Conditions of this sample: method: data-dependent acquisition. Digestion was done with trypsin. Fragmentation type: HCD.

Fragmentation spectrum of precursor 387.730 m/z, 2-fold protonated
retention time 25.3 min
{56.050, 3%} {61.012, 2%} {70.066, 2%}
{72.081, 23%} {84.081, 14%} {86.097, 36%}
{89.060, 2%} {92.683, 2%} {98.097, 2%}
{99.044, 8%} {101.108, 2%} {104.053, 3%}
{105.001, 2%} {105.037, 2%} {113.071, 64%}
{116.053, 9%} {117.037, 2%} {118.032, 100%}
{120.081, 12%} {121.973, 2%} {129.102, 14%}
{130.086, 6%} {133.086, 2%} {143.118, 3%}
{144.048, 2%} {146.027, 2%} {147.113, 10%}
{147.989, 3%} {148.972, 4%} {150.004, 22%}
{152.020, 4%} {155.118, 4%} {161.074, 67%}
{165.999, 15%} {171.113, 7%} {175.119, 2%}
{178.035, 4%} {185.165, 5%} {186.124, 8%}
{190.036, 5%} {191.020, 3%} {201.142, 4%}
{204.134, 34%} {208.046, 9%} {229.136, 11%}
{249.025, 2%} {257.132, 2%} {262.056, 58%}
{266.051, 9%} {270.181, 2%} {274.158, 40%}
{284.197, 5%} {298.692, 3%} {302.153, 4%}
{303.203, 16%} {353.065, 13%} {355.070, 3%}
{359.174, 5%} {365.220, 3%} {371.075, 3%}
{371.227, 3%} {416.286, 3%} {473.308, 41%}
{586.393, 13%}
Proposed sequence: (cam)-MIGLVGK - 80% or M(cam)IGLVGK - 10%
The fragments leave the site open.
Measured neutral mass: 773.445 Da
Fragment annotation (top candidate): {"Imm-V": 72.081, "Imm-K-NH3": 84.081, "Imm-L/I": 86.097, "Imm-K": 101.108, "Imm-M": 104.053, "y1-H2O": 129.102, "y1-NH3": 130.086, "y1": 147.113, "a1": 161.074, "y2-H2O": 186.124, "y2": 204.134, "int GLV": 270.181, "a2": 274.158, "int IGL": 284.197, "b2": 302.153, "y3": 303.203, "b3": 359.174, "y4": 416.286, "y5": 473.308, "y6": 586.393}